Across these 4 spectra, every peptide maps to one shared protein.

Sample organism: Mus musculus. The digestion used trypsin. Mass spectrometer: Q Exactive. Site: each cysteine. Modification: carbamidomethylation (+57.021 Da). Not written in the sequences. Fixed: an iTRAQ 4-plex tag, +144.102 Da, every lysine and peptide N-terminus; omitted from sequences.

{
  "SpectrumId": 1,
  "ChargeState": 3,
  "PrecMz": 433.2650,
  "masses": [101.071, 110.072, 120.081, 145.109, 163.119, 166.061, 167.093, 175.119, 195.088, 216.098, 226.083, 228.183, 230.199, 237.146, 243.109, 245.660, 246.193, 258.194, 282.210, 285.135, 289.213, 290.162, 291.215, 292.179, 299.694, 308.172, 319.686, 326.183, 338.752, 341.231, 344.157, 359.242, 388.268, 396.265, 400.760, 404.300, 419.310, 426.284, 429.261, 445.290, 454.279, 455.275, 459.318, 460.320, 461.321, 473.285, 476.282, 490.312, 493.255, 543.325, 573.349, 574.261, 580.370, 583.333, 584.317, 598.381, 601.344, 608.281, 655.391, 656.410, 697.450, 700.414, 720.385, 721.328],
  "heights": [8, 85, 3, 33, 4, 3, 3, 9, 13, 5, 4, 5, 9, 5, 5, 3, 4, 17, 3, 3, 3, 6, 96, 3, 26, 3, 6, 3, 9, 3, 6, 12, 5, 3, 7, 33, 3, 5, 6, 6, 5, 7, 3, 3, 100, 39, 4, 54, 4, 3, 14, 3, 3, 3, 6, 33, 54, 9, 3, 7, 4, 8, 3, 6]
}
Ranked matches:
#1 ITNQVHGLK, firm, 99%
Interpreted peaks: [(291.215, "y1"), (404.300, "y2"), (461.321, "y3"), (598.381, "y4"), (299.694, "y4++"), (697.450, "y5"), (258.194, "b1"), (359.242, "b2"), (473.285, "b3"), (601.344, "b4"), (700.414, "b5"), (580.370, "y4-H2O"), (341.231, "b2-H2O"), (455.275, "b3-H2O"), (583.333, "b4-H2O"), (584.317, "b4-NH3"), (230.199, "a1"), (445.290, "a3"), (573.349, "a4"), (167.093, "int HG-CO"), (195.088, "int HG"), (216.098, "int TN"), (243.109, "int NQ"), (308.172, "int HGL"), (344.157, "int TNQ"), (101.071, "immonium Q"), (110.072, "immonium H"), (145.109, "intact tag")]

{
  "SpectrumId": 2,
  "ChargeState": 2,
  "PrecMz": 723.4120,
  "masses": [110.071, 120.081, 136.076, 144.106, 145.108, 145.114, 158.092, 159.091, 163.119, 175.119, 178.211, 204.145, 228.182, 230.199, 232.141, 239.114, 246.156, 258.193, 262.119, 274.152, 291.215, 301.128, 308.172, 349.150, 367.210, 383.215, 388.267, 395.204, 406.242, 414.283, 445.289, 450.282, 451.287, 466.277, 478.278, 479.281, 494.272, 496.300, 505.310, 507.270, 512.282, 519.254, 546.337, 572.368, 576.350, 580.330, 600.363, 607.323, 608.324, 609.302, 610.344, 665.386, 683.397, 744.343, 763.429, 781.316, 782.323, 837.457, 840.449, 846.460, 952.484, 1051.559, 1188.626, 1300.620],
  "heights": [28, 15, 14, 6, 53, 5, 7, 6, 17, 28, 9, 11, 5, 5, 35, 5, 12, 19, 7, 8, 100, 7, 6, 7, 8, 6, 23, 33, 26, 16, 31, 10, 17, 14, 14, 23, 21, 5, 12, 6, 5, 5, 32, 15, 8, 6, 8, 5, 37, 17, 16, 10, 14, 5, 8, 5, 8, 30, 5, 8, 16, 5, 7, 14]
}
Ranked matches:
#1 IVGWYHTGPK, firm, 99%
Interpreted peaks: [(291.215, "y1"), (388.267, "y2"), (445.289, "y3"), (546.337, "y4"), (683.397, "y5"), (846.460, "y6"), (1188.626, "y9"), (258.193, "b1"), (414.283, "b3"), (600.363, "b4"), (763.429, "b5"), (665.386, "y5-H2O"), (230.199, "a1"), (572.368, "a4"), (110.071, "immonium H"), (136.076, "immonium Y"), (159.091, "immonium W"), (145.108, "intact tag")]

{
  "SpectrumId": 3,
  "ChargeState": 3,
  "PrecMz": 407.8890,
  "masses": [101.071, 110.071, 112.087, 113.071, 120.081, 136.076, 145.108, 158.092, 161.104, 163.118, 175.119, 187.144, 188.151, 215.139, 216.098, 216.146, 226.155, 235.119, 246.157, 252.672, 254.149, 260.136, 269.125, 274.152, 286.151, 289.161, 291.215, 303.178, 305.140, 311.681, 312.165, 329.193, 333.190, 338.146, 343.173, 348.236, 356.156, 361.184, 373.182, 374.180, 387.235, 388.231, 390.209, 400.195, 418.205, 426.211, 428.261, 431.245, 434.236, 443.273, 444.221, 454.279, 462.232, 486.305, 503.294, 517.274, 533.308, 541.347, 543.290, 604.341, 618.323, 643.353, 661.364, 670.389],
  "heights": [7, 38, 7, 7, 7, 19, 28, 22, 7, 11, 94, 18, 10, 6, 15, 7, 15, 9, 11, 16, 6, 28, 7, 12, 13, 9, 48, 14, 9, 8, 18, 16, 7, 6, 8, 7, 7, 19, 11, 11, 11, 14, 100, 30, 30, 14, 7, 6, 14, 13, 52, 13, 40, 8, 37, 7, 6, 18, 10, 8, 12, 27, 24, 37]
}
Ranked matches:
#1 DTTVGTLSQR, firm, 99%
Interpreted peaks: [(175.119, "y1"), (303.178, "y2"), (390.209, "y3"), (503.294, "y4"), (604.341, "y5"), (661.364, "y6"), (254.149, "y7+++"), (431.245, "y8++"), (260.136, "b1"), (361.184, "b2"), (462.232, "b3"), (618.323, "b5"), (158.092, "y1-NH3"), (286.151, "y2-NH3"), (373.182, "y3-NH3"), (643.353, "y6-H2O"), (343.173, "b2-H2O"), (444.221, "b3-H2O"), (543.290, "b4-H2O"), (333.190, "a2"), (434.236, "a3"), (187.144, "int TL-CO"), (215.139, "int TL"), (216.098, "int SQ"), (101.071, "immonium Q"), (112.087, "immonium R-NH3"), (145.108, "intact tag")]

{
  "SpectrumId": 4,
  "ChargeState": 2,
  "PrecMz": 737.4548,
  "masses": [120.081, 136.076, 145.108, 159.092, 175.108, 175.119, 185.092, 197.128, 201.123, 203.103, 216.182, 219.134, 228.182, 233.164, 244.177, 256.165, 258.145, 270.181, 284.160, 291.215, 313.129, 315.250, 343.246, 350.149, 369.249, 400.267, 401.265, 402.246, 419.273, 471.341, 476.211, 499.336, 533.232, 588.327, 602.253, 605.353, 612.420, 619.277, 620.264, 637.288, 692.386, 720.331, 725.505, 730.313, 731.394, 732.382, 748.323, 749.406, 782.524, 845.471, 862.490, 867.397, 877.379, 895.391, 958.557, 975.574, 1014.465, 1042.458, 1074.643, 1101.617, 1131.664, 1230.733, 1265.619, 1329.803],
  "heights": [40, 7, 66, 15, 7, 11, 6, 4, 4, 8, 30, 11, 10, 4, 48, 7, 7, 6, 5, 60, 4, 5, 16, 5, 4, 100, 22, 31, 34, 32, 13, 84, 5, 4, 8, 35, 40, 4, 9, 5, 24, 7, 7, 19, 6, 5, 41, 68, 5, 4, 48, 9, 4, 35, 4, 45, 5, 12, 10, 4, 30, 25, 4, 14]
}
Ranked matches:
#1 VVGVLLGSWQK, firm, 99%
Interpreted peaks: [(291.215, "y1"), (419.273, "y2"), (605.353, "y3"), (692.386, "y4"), (749.406, "y5"), (862.490, "y6"), (975.574, "y7"), (1074.643, "y8"), (1131.664, "y9"), (1230.733, "y10"), (244.177, "b1"), (343.246, "b2"), (400.267, "b3"), (499.336, "b4"), (612.420, "b5"), (725.505, "b6"), (782.524, "b7"), (401.265, "y2-H2O"), (402.246, "y2-NH3"), (588.327, "y3-NH3"), (731.394, "y5-H2O"), (732.382, "y5-NH3"), (845.471, "y6-NH3"), (216.182, "a1"), (315.250, "a2"), (471.341, "a4"), (256.165, "int VGV"), (258.145, "int LGS"), (270.181, "int GVL"), (369.249, "int VGVL"), (159.092, "immonium W"), (145.108, "intact tag")]

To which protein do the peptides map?
26S proteasome non-ATPase regulatory subunit 7 (Psmd7, P26516).

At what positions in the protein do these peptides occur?
VVGVLLGSWQK (35-45), IVGWYHTGPK (91-100), DTTVGTLSQR (181-190), ITNQVHGLK (191-199).

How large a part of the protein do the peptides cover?
covered=40; length=321 residues; coverage=12%